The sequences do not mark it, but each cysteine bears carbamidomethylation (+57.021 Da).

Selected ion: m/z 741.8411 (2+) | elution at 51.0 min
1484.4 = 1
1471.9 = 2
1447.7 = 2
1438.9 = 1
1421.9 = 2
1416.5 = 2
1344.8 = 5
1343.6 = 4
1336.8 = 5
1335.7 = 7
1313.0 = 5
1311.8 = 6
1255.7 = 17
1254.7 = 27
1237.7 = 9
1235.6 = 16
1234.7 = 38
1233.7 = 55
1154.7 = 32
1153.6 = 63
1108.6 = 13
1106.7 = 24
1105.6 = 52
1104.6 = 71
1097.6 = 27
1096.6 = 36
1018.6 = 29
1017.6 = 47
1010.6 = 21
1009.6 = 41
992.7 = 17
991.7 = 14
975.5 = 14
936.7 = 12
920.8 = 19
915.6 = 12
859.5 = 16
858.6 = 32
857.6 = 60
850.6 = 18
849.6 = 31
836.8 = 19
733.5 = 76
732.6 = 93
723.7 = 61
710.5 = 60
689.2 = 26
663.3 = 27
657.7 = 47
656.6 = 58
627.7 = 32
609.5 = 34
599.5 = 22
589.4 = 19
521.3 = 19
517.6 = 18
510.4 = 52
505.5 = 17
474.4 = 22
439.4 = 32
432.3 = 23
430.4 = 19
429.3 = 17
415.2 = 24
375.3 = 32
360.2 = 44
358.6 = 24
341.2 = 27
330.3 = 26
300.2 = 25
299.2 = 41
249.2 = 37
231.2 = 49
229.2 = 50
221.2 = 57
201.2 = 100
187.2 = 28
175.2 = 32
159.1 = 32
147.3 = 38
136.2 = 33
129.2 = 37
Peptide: DLTGSCDPYVEVK (very likely)
Modified residues: only the fixed ones
Chemical formula: C63H99N15O24S
Monoisotopic mass: 1481.6708 Da
Precursor mass error: -2.1 ppm
Intensity explained: 32%
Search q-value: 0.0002
Stretches of unproven order: D1-L2, D7-V10, E11-V12
Fragment ions: y1 +K = 147.3 | y3 +EV = 375.3 | y7 = 849.6 | y8 +C = 1009.6 | y8++ = 505.5 | y9 +S = 1096.6 | y10 +G = 1153.6 | y11 +T = 1254.7 | b2 +DL = 229.2 | b3 +T = 330.3 | b10 = 1108.6 | y1-H2O = 129.2 | a2 = 201.2 | y4 or b5 = 474.4 | b11 or y11-NH3 = 1237.7 | prec-H2O++ = 732.6 | immonium Y = 136.2 | y7 isotope = 850.6 | y8 isotope = 1010.6 | y9 isotope = 1097.6 | y10 isotope = 1154.7 | y11 isotope = 1255.7

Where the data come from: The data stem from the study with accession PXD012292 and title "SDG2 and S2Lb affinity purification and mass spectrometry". Sample organism: Arabidopsis thaliana. Affinity purification-mass spectrometry was used to identify proteins interacting with the Arabidopsis histone H3K4 methyltransferase SDG2 and the COMPASS-like subunit S2Lb. Immunoprecipitates from myc-SDG2 and S2Lb-GFP expressing seedlings were compared with wild-type seedling controls across biological replicates. Recorded for this sample: material: seedlings; time: 10 days old. The digestion used trypsin. Which instrument? Orbitrap Fusion. Expect fragment mass errors of up to 0.5 m/z.